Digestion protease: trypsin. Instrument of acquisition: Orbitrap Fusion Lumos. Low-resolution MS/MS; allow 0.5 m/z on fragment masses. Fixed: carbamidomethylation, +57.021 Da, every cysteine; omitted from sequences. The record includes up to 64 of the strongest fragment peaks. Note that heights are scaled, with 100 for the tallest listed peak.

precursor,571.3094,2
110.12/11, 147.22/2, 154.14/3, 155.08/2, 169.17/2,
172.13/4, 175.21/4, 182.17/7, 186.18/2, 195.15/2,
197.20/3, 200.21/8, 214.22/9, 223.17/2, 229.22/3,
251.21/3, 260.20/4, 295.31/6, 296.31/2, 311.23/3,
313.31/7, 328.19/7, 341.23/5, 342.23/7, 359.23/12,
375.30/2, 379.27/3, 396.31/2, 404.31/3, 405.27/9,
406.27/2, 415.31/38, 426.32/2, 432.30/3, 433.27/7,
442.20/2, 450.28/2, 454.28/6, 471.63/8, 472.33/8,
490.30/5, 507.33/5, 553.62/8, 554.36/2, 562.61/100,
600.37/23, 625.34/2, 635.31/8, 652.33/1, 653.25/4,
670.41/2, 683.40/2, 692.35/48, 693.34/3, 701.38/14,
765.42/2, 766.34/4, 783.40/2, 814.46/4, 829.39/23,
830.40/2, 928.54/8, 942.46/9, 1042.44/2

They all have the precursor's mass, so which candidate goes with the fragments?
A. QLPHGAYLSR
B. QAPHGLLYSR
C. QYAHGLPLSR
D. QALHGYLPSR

It is D, QALHGYLPSR. Counting the matched b and y ions gives 4 for A, 6 for B, 5 for C and 15 for D.

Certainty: 0.99
Ion assignments: Imm-H 110.12, a2+ 172.13, y1+ 175.21, b2-H2O+ 182.17, b2+ 200.21, b3-H2O+ 295.31, b3+ 313.31, y3-H2O+ 341.23, y3-NH3+ 342.23, y3+ 359.23, y7++ 415.31, b4-H2O+ 432.30, b4-NH3+ 433.27, b4+ 450.28, y4-H2O+ 454.28, y4+ 472.33, b5-NH3+ 490.30, b5+ 507.33, precursor-H2O++ 562.61, y5+ 635.31, b6-NH3+ 653.25, b6+ 670.41, y6+ 692.35, y6+ isotope 693.34, b7-NH3+ 766.34, b7+ 783.40, y7+ 829.39, y7+ isotope 830.40, y8+ 942.46